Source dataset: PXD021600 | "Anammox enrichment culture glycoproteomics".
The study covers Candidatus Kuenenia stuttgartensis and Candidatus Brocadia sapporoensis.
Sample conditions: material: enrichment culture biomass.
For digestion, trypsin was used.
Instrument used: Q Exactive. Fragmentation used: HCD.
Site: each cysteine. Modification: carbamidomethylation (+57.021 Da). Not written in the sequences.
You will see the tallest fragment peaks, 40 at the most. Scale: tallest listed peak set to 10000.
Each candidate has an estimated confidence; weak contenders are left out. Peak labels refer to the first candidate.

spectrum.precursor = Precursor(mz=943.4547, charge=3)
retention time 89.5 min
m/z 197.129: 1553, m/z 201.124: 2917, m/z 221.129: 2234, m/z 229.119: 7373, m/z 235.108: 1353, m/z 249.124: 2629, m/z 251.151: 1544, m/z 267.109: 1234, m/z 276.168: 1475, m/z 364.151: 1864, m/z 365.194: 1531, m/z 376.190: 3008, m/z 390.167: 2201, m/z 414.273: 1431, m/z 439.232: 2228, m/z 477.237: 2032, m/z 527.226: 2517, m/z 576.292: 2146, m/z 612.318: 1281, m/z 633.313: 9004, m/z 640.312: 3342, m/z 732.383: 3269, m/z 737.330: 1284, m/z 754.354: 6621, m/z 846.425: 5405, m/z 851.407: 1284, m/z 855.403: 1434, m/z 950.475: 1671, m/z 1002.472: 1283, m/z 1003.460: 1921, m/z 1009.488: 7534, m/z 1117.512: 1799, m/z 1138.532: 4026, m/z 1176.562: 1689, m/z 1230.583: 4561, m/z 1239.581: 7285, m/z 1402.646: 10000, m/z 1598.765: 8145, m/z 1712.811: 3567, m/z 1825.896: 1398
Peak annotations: 276.168 = y2, 439.232 = y3, 576.292 = y4, 633.313 = y5, 732.383 = y6, 846.425 = y7, 1009.488 = y8, 1138.532 = y9, 1239.581 = y10, 1402.646 = y11, 1598.765 = y13, 1712.811 = y14, 1825.896 = y15, 1176.562 = y19^2, 229.119 = b2, 376.190 = b3, 477.237 = b4, 1003.460 = b8, 1230.583 = b10, 201.124 = a2, 197.129 = int PV, 221.129 = int FT-CO, 249.124 = int FT, 251.151 = int HL, 267.109 = int EH, 364.151 = int DFT, 365.194 = int HLN, 390.167 = int PYE, 527.226 = int PYEH, 640.312 = int PYEHL, 754.354 = int PYEHLN
Proposed sequence: IDFTPYEHLNPVYTEYNVGHYTR (prob. 99%)
Molecular formula: C131H182N32O39; Theoretical neutral mass: 2827.3242 Da; Mass error: +6.4 ppm; Share of listed intensity explained: 90%; Protein's organism: Kuenenia stuttgartiensis